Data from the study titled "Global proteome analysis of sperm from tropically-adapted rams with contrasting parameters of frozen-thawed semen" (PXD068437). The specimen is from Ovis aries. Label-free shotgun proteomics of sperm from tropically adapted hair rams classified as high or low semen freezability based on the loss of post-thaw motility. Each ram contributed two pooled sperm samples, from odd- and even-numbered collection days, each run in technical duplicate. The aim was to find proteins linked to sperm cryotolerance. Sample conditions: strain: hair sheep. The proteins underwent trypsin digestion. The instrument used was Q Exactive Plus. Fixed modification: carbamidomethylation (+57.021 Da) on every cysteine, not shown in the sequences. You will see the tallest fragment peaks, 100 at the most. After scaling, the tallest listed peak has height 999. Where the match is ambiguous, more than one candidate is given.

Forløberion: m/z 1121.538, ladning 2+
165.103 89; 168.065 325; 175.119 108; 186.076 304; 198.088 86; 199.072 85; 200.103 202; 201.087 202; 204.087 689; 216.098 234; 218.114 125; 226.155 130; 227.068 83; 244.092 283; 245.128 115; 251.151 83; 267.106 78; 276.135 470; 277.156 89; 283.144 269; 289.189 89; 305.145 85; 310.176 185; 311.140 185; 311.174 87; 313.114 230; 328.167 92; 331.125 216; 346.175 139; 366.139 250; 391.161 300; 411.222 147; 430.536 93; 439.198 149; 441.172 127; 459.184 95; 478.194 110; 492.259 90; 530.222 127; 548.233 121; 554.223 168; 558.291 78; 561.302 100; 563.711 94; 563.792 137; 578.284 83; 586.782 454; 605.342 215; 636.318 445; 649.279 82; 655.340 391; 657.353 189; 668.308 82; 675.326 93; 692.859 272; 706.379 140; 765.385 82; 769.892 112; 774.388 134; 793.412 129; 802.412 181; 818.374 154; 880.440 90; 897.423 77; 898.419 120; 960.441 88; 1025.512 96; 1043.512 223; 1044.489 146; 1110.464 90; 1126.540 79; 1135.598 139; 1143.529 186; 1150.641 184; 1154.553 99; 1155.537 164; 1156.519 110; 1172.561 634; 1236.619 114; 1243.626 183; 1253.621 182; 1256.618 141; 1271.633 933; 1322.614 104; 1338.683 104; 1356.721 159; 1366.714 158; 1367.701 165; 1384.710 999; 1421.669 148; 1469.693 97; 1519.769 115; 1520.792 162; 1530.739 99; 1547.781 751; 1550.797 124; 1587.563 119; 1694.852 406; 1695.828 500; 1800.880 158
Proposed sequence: KPEHLTSSYEVLYFQDSQA (confidence 0.99)
Mods: none | Elemental formula: C101H148N24O34 | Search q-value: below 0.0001 | Species: Ovis aries
Peak labels:
  198.088 int SQ-H2O
  200.103 y2-H2O
  201.087 y2-NH3
  216.098 int SQ
  218.114 y2
  226.155 b2
  244.092 int QD
  251.151 int HL
  267.106 int EH
  276.135 int FQ
  277.156 int LY
  283.144 int YF-CO
  305.145 y3
  311.140 int YF
  313.114 int QDS-H2O
  331.125 int QDS
  391.161 int FQD
  439.198 int YFQ
  459.184 int QDSQ
  478.194 int FQDS
  492.259 b4
  530.222 y5-H2O
  548.233 y5
  554.223 int YFQD
  586.782 b10++
  605.342 b5
  636.318 b11++
  692.859 b12++
  706.379 b6
  765.385 b13-H2O++
  774.388 b13++
  793.412 b7
  880.440 b8
  1025.512 b9-H2O
  1043.512 b9
  1154.553 b10-H2O
  1155.537 b10-NH3
  1172.561 b10
  1243.626 a11
  1253.621 b11-H2O
  1271.633 b11
  1356.721 a12
  1366.714 b12-H2O
  1367.701 b12-NH3
  1384.710 b12
  1530.739 b13-NH3
  1547.781 b13
  1694.852 b14